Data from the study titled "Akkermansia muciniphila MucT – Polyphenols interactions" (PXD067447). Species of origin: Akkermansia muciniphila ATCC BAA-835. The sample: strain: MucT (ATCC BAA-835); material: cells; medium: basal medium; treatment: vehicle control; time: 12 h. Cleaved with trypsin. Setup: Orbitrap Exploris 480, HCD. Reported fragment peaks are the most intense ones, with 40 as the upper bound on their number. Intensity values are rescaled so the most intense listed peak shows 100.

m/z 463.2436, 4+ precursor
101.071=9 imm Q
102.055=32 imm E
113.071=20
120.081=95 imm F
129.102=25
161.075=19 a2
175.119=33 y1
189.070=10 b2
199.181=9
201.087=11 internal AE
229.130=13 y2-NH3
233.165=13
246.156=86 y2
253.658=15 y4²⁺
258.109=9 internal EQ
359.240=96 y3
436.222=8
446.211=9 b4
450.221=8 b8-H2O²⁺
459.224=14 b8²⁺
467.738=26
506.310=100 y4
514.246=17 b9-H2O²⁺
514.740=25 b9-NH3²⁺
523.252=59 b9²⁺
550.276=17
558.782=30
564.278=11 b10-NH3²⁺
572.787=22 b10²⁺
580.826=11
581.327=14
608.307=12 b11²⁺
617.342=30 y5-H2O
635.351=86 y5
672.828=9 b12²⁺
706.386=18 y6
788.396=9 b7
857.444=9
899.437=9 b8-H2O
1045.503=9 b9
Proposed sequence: GMKEKDVEQVAEFIAR (prob. 0.99)
Calculated monoisotopic mass: 1848.9404 Da
Explained intensity: 83%
Bond coverage: 11 of 15
Protein: Serine hydroxymethyltransferase (glyA, B2UM06)
Location: 516-531
Neutral mass: 1848.945 Da